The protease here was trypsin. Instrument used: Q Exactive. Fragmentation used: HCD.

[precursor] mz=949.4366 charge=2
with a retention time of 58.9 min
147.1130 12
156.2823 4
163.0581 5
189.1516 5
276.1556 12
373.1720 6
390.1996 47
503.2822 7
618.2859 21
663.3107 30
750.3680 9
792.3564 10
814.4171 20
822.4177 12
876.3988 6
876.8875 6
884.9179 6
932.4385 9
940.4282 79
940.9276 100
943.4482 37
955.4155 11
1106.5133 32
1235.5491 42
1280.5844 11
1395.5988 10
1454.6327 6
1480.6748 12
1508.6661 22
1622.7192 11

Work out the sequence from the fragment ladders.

The precursor at m/z 949.4366 with charge 2+ has a neutral mass of 1896.859 Da.

Starting from water plus a proton (19.018), the y series reads from the C-terminus:
y1 147.1130: +128.0952 = K
y2 276.1556: +129.0426 = E
y3 390.1996: +114.0440 = N
y4 503.2822: +113.0826 = L/I
y5 663.3107: +160.0285 = C(+57.02)
y6 792.3564: +129.0457 = E
y7 955.4155: +163.0591 = Y
y? 1280.5844: +325.1689 = unidentified residues
y? 1454.6327: +174.0483 = a mass that would fit S + S
Gap between the last y ion and the whole peptide (MH+): 443.23 = unidentified residues

b ions in order from the N-terminus, measured from a proton (1.007):
b? 618.2859: +617.2786 = unidentified residues
b? 814.4171: +196.1312 = perhaps P + V (order unknown)
b? 943.4482: +129.0311 = E
b? 1106.5133: +163.0651 = Y
b? 1235.5491: +129.0358 = E
b? 1395.5988: +160.0497 = C(+57.02)
b? 1508.6661: +113.0673 = L/I
b? 1622.7192: +114.0531 = N
MH+ minus water minus the last b ion: 257.14 = perhaps A + W, or E + K, or R + T (order unknown)

Reading, N- to C-terminus: [443.23 Da][174.0483 Da][196.1312 Da]EYEC[+57.0215]LNEK (unresolved stretches are given as masses). L stands for leucine or isoleucine, which have the same mass.

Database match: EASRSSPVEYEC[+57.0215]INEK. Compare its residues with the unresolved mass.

EASR accounts for the 443.23 gap (calc. 443.213).
SS accounts for the 174.0483 gap (calc. 174.064).
PV accounts for the 196.1312 gap (calc. 196.121).
Whole peptide: calculated 1896.852 Da, measured 1896.859.

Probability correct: 99%
Matched peaks: 147.11 is y1+, 276.16 is y2+, 373.17 is y3-NH3+, 390.20 is y3+, 503.28 is y4+, 618.29 is b6+, 663.31 is y5+, 792.36 is y6+, 814.42 is b8+, 876.40 is y15-NH3++, 884.92 is y15++, 940.43 is p-H2O++, 940.93 is p-NH3++, 943.45 is b9+, 955.42 is y7+, 1106.51 is b10+, 1235.55 is b11+, 1280.58 is y10+, 1395.60 is b12+, 1454.63 is y12+, 1480.67 is a13+, 1508.67 is b13+, 1622.72 is b14+